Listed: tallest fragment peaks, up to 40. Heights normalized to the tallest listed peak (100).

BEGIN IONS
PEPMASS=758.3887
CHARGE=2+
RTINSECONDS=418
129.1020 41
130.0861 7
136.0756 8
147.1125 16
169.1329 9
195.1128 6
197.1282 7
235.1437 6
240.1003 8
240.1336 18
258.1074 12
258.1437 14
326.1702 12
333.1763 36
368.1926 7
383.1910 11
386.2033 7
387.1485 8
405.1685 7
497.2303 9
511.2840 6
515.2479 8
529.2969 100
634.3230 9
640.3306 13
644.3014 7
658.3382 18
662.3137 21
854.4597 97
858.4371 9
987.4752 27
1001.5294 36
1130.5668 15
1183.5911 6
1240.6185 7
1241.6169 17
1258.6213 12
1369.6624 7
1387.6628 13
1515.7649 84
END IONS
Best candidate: KEQEFPVEPVGEK
Reliability: 99%
Formula: C68H106N16O23 | Theoretical neutral mass: 1514.7617 Da | Precursor mass error: +0.8 ppm | Matched intensity: 92% | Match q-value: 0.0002 | Neutral mass: 1514.763 Da
Interpreted peaks: y1 at 147.1125, y3 at 333.1763, y5 at 529.2969, y6 at 658.3382, y8 at 854.4597, y9 at 1001.5294, y10 at 1130.5668, y11 at 1258.6213, y12 at 1387.6628, b2 at 258.1437, b3 at 386.2033, b4 at 515.2479, b5 at 662.3137, b7 at 858.4371, b8 at 987.4752, b10 at 1183.5911, b11 at 1240.6185, b12 at 1369.6624, y1-H2O at 129.1020, y1-NH3 at 130.0861, y5-H2O at 511.2840, y6-H2O at 640.3306, b2-H2O at 240.1336, b3-H2O at 368.1926, b4-H2O at 497.2303, b5-H2O at 644.3014, parent at 1515.7649, internal PV-CO at 169.1329, internal PV at 197.1282, internal EQ at 258.1074, internal PVE at 326.1702, internal EPVG at 383.1910, internal EQE at 387.1485

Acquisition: Digestion protease: trypsin. Acquisition was done on Orbitrap Fusion Lumos.